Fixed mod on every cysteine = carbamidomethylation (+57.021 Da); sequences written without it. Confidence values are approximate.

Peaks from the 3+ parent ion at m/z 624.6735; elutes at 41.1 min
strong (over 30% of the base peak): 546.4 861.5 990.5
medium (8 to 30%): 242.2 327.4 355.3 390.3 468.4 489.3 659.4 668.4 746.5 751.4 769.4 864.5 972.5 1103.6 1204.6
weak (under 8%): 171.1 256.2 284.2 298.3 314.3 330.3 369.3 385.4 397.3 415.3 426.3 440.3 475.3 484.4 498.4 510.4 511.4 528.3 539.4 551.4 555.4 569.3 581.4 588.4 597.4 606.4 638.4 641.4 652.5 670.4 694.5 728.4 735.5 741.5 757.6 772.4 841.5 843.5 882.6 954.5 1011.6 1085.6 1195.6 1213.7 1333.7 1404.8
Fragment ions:
ion	m/z
y3	390.3
y4	489.3
y5	546.4
y6	659.4
y6²⁺	330.3
y7	746.5
y8	861.5
y9	990.5
y10	1103.6
y11	1204.6
y12	1333.7
y13	1404.8
b2	171.1
b3	242.2
b4	355.3
b5	468.4
b6	539.4
b7	668.4
b8	769.4
b9	882.6
b10	1011.6
b12	1213.7
y5-H2O	528.3
y6-H2O	641.4
y7-H2O	728.4
y8-H2O	843.5
y9-H2O	972.5
y10-H2O	1085.6
b8-H2O	751.4
b9-H2O	864.5
b12-H2O	1195.6
a4	327.4
a5	440.3
a8	741.5
Peptide matches:
* VAAIIAETIEDSLGVNTR: 99%
Precursor error: -0.7 ppm
Backbone bonds with an ion: 14 of 17
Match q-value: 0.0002

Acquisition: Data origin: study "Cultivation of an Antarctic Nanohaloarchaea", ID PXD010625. Digestion of the proteins employed trypsin. Spectra were acquired on Orbitrap Fusion Lumos. The fragment scans are low resolution (about ±0.5 m/z).